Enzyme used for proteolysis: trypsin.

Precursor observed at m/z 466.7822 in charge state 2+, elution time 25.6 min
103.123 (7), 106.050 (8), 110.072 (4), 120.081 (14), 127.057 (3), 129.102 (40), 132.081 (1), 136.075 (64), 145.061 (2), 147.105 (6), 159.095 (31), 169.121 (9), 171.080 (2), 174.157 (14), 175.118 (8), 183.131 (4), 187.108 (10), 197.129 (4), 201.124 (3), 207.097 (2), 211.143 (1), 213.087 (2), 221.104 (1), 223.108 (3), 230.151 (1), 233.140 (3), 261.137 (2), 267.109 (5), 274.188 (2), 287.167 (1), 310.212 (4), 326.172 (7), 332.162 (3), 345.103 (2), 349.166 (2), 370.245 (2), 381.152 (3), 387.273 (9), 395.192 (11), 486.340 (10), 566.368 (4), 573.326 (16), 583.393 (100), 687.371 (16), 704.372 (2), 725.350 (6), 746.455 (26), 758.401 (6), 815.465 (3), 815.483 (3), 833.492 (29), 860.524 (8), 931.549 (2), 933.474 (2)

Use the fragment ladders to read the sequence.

The precursor ion (m/z 466.7822, charge 2+) has a neutral mass of 931.550 Da.

y ions, from the C-terminus, starting at water plus a proton (19.018):
y1 175.118: +156.100 = R
y2 274.188: +99.070 = V
y3 387.273: +113.085 = L/I
y4 486.340: +99.067 = V
y5 583.393: +97.053 = P
y6 746.455: +163.062 = Y
y7 833.492: +87.037 = S
Difference between MH+ and the last y ion: 99.07 = V

So the match is VSYPVLVR, and its mass works out to 931.549 Da. Note that the steps do not separate L from I.

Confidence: very strong, 99%
Identified fragments: 583.393 -> y5; 136.075 -> Imm-Y; 833.492 -> y7; 746.455 -> y6; 486.340 -> y4; 187.108 -> b2; 387.273 -> y3; 175.118 -> y1; 566.368 -> y5-NH3; 197.129 -> PV internal; 310.212 -> PVL internal; 332.162 -> b3-H2O; 815.483 -> y7-H2O; 274.188 -> y2; 370.245 -> y3-NH3